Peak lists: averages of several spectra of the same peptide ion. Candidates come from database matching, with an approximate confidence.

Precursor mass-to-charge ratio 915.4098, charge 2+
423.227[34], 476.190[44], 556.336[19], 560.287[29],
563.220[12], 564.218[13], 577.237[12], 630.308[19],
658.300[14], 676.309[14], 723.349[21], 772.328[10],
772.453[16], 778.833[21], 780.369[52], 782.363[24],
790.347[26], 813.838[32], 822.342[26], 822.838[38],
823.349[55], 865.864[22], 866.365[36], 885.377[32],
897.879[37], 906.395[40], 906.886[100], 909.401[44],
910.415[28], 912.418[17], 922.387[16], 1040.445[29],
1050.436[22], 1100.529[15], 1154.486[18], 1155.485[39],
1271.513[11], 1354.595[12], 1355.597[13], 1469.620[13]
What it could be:
#1 VSSSDSLNMEGYHTFR, probability 0.99
Share of listed intensity explained: 75%; Bonds covered: 13 of 15; Residues whose order the peaks leave open: T14-R16
Ions assigned: y3 +TFR at 423.227, y4 +H at 560.287, y5 +Y at 723.349, y6 +G at 780.369, y7 +E at 909.401, y8 +M at 1040.445, y9 +N at 1154.486, y11 +SL at 1354.595, y12 +D at 1469.620, y13²⁺ +S at 778.833, y14²⁺ +S at 822.342, y15²⁺ +S at 865.864, b5 at 476.190, b6 +S at 563.220, b7 +L at 676.309, b8 +N at 790.347, b10 +ME at 1050.436, y14-NH3²⁺ at 813.838, b7-H2O at 658.300, b8-H2O at 772.328, precursor-H2O²⁺ at 906.395, precursor-NH3²⁺ at 906.886, y14²⁺ M+1 at 822.838, y14²⁺ M+2 at 823.349, y15²⁺ M+1 at 866.365, y7 M+1 at 910.415, y11 M+1 at 1355.597

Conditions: The analysed material came from Zea mays. Note that fragmentation was by CID.